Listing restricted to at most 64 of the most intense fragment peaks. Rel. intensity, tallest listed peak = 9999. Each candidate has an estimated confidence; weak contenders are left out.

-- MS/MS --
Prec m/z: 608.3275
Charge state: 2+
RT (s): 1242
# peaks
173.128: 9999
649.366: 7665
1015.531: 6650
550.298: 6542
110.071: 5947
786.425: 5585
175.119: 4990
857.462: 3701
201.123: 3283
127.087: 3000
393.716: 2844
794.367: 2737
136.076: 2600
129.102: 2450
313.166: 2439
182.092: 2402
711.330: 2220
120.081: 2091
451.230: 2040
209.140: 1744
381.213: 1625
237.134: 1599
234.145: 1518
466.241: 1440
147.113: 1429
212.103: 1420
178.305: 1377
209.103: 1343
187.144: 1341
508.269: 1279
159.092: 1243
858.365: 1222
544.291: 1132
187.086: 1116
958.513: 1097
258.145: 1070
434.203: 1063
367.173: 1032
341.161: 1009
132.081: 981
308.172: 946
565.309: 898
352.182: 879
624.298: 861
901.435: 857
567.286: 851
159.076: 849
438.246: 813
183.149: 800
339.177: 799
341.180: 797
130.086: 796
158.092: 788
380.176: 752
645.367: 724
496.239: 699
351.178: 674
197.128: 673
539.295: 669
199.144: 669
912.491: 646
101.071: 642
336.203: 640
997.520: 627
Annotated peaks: 110.071: Imm-H | 120.081: Imm-F | 158.092: y1-NH3 | 159.076: internal GT | 173.128: a2 | 175.119: y1 | 199.144: internal VV | 201.123: b2 | 209.103: internal AH | 209.140: internal HV-CO | 237.134: internal HV | 258.145: b3 | 308.172: internal AHV | 336.203: internal HVV | 341.180: b4-H2O | 367.173: internal GTAH | 393.716: y6(2+) | 434.203: y3-NH3 | 451.230: y3 | 508.269: y9(2+) | 539.295: a6 | 550.298: y4 | 567.286: b6 | 649.366: y5 | 786.425: y6 | 857.462: y7 | 912.491: b9 | 958.513: y8 | 997.520: y9-H2O | 1015.531: y9
Top candidate: SLGTAHVVFER, probability 0.99
Chemical formula: C54H86N16O16 | Theoretical neutral mass: 1214.6408 Da | Mass error: -0.3 ppm | Source protein: RRM domain-containing protein (O3P69_005389, A0AAW0UC70) | Residues: 144-154 | Organism: Scylla paramamosain | Observed mass: 1214.640 Da | Order not shown by the fragments: S1-L2

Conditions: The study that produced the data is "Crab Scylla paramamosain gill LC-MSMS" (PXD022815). Sample source (organism): Scylla paramamosain. Enzyme used for proteolysis: trypsin. Fragmentation was carried out by HCD, with Orbitrap Fusion Lumos as the instrument.